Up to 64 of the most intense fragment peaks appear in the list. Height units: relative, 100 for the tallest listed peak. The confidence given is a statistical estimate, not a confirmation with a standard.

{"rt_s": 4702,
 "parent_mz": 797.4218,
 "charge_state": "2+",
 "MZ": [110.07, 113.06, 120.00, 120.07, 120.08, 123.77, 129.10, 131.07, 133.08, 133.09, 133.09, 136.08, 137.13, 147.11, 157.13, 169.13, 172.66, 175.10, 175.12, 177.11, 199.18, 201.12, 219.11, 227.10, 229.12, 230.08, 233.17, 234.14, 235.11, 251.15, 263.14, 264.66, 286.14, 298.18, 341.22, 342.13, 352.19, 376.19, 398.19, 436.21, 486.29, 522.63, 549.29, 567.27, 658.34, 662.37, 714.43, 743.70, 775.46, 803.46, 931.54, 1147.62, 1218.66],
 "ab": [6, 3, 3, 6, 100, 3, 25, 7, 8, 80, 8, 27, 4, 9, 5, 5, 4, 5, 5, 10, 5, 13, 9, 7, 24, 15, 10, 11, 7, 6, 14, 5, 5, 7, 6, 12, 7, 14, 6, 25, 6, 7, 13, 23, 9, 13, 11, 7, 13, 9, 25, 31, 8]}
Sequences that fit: {"LDFASEGVLLLSDSK": 0.50, "LDFASEGVLILSDSK": 0.50}
The I/L forms fit the peaks equally well.
Neutral mass: 1592.829 Da
Peak labels, assuming the first:
imm F: 120.08
y11: 1147.62
y9: 931.54
y1-18: 129.10
y4: 436.21
b2: 229.12
b3: 376.19
y5: 549.29
y6: 662.37
y7: 775.46
a2: 201.12
y2: 234.14
y1: 147.11
internal-FA: 219.11
y12: 1218.66
internal-EGV: 286.14

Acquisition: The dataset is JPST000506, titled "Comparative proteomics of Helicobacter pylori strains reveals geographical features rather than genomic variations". Experimental condition: organism: Helicobacter pylori. Digestion protease: trypsin.